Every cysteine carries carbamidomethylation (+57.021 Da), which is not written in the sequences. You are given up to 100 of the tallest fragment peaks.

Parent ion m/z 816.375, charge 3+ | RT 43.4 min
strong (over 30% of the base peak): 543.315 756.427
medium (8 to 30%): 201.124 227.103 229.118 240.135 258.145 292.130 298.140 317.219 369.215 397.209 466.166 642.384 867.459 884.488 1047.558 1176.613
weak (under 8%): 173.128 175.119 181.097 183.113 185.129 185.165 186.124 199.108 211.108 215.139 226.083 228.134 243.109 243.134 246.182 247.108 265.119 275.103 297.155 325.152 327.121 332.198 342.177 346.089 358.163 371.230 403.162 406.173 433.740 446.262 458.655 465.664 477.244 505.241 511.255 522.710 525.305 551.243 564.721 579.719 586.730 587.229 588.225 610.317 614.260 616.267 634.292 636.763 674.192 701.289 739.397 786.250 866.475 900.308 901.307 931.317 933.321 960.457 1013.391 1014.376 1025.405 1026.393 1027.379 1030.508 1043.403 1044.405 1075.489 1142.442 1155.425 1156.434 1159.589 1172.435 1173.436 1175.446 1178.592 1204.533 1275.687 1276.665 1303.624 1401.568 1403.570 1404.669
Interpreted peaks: 199.108 internal PE-CO; 201.124 internal EV-CO; 211.108 internal EV-H2O; 215.139 internal LE-CO; 227.103 internal PE; 228.134 internal LN; 229.118 internal EV; 240.135 b3-H2O; 243.109 internal QN; 243.134 internal LE; 246.182 y2; 258.145 b3; 292.130 internal YQ; 298.140 internal PEA; 317.219 y3; 342.177 internal LNN; 358.163 internal EVE; 371.230 b4; 397.209 internal VPEA; 406.173 internal YQN; 433.740 y8-H2O^2+; 446.262 y4; 505.241 internal LNNY; 525.305 y5-H2O; 543.315 y5; 642.384 y6; 739.397 y7-NH3; 756.427 y7; 866.475 y8-H2O; 867.459 y8-NH3; 884.488 y8; 1043.403 b9; 1047.558 y9; 1155.425 b10-NH3; 1156.434 b10-NH3 isotope; 1172.435 b10
Candidate sequences: {"ASVLNNYDLEVEYQNVPEAVK plus an iron(III) ion in place of three protons (+52.911 Da), site not determined": "90%"}
Protein: Vitellogenin B (A0A4Y5R7W2)
Protein positions: 939-959

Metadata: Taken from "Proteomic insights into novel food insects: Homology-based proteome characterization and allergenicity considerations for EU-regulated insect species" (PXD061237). Recorded for this sample: material: dried whole insect powder. enzyme=trypsin. Note that the instrument was Q Exactive HF.